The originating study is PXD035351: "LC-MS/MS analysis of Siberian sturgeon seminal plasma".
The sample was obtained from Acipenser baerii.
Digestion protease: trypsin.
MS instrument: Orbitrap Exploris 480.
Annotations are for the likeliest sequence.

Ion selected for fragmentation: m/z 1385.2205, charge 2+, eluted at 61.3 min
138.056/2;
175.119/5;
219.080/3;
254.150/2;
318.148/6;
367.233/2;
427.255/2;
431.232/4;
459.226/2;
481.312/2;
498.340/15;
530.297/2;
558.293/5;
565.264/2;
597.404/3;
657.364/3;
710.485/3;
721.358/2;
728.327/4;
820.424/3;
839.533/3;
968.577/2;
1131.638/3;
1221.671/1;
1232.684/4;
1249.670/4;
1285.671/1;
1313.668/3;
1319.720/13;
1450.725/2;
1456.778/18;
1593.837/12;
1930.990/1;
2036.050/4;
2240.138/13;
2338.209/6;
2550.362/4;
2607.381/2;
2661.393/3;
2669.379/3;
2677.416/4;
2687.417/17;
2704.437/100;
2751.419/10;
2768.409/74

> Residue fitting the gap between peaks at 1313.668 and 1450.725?
Measured gap 137.057 versus residue mass 137.059: a match to histidine (H).

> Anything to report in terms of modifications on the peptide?
Yes, the peptide is modified: oxidation on M2.

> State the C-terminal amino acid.
R (arginine).

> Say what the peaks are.
mz,ion
175.119,y1+ +R
498.340,y4+ +PLI
597.404,y5+ +V
710.485,y6+ +L
839.533,y7+ +E
968.577,y8+ +E
1131.638,y9+ +Y
1232.684,y10+ +T
1319.720,y11+ +S
1456.778,y12+ +H
1593.837,y13+ +H
2036.050,y17+
2240.138,y19+ +GF
219.080,b2+ +AM(+15.99)
318.148,b3+ +V
431.232,b4+ +L
530.297,b5+ +V
1313.668,b12+
1450.725,b13+ +H
481.312,y4-NH3+
254.150,b3-CH4SO+
367.233,b4-CH4SO+
1249.670,b12-CH4SO+
1285.671,a12+

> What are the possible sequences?
AM(+15.99)VLVGFSQNLHHSTYEELVPLIR
Certainty: very high

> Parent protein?
Serum albumin 2-like (alb2, A0AAD8GI69, Acipenser oxyrinchus), residues 47 to 70.

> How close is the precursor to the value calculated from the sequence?
theoretical_mz=1385.2233; error=-2.0 ppm.

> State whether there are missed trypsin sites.
The peptide contains none.

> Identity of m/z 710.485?
The m/z 710.485 peak is y6+, meaning the last 6 residues (LVPLIR), charge 1+.